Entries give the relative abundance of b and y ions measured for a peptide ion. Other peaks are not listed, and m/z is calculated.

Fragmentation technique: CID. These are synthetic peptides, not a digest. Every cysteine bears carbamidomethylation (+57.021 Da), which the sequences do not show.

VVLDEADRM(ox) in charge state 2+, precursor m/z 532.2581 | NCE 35
166.053,8 [y1]
199.144,33 [b2]
312.228,14 [b3]
322.154,13 [y2]
376.648,3 [y6++]
427.255,15 [b4]
433.190,57 [y7++]
437.181,15 [y3]
449.735,41 [b8++]
482.724,15 [y8++]
508.218,37 [y4]
556.298,8 [b5]
627.335,9 [b6]
637.261,19 [y5]
742.362,6 [b7]
752.288,39 [y6]
865.372,100 [y7]
898.463,20 [b8]
964.440,5 [y8]

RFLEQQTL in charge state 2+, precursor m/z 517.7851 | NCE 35
233.150,12 [y2]
304.177,1 [b2]
361.208,4 [y3]
401.714,6 [b6++]
417.261,8 [b3]
452.238,100 [b7++]
489.267,18 [y4]
546.303,11 [b4]
618.309,3 [y5]
674.362,11 [b5]
731.393,1 [y6]
802.421,24 [b6]
903.468,12 [b7]

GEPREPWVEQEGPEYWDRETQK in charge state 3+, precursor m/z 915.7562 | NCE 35
331.185,20 [y5++]
376.219,10 [y3]
540.759,10 [b9++]
563.270,20 [y8++]
569.268,20 [b5]
661.363,80 [y5]
666.321,20 [b6]
669.310,10 [b11++]
676.318,40 [y10++]
704.828,100 [y11++]
769.350,20 [y12++]
776.390,30 [y6]
833.379,40 [y13++]
852.400,40 [b7]
892.400,20 [b15++]
897.900,30 [y14++]
947.434,10 [y15++]
951.468,60 [b8]
962.469,50 [y7]
1042.953,40 [b17++]
1080.511,80 [b9]
1089.000,50 [y17++]
1121.003,20 [b18++]
1125.532,40 [y8]
1153.522,20 [y18++]
1185.525,70 [b19++]
1208.569,40 [b10]
1236.049,20 [b20++]
1280.099,20 [y20++]
1300.078,90 [b21++]
1337.612,80 [b11]
1351.628,30 [y10]
1394.634,30 [b12]
1408.649,40 [y11]
1537.692,10 [y12]

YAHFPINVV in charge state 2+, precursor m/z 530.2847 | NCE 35
217.155,3 [y2]
422.211,9 [b7++]
471.745,100 [b8++]
519.235,2 [b4]
541.334,1 [y5]
729.372,6 [b6]
843.415,13 [b7]
942.483,4 [b8]